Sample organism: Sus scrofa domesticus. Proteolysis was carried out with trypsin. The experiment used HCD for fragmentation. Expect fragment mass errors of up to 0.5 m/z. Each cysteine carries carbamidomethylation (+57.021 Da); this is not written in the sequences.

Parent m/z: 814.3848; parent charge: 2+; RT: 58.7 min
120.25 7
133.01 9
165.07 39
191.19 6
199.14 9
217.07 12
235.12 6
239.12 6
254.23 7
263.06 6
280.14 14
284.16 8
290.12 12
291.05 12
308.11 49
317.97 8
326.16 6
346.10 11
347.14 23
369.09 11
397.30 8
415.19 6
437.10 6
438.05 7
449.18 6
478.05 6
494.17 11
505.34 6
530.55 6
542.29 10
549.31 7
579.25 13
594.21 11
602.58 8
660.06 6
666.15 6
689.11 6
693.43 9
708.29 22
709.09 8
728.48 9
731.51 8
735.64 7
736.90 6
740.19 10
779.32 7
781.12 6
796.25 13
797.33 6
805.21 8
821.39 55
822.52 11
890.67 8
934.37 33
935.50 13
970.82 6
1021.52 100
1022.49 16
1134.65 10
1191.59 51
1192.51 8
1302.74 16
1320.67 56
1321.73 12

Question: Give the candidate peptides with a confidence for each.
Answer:
#1 FCEGLSILNRGSSGM: confident

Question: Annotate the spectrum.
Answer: 133.01 y(1)-NH3, 280.14 a(2), 290.12 b(2)-H2O, 308.11 b(2), 437.10 b(3), 438.05 y(5), 494.17 b(4), 579.25 a(5), 594.21 y(6), 666.15 a(6), 708.29 y(7), 709.09 y(7) M+1, 779.32 a(7), 805.21 prec-H2O 2+, 821.39 y(8), 822.52 y(8) M+1, 934.37 y(9), 935.50 y(9) M+1, 1021.52 y(10), 1022.49 y(10) M+1, 1134.65 y(11), 1191.59 y(12), 1192.51 y(12) M+1, 1302.74 y(13)-H2O, 1320.67 y(13), 1321.73 y(13) M+1

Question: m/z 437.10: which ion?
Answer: The signal at m/z 437.10 corresponds to b(3), namely the first 3 residues (FCE), charge 1+.

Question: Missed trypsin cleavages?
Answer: 1, located after R10.

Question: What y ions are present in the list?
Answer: y5, y6, y7, y8, y9, y10, y11, y12 and y13.

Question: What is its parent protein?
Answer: Major seminal plasma glycoprotein PSP-I (P35495), residues 94 to 108 (not unique: other genes encoding it, 3).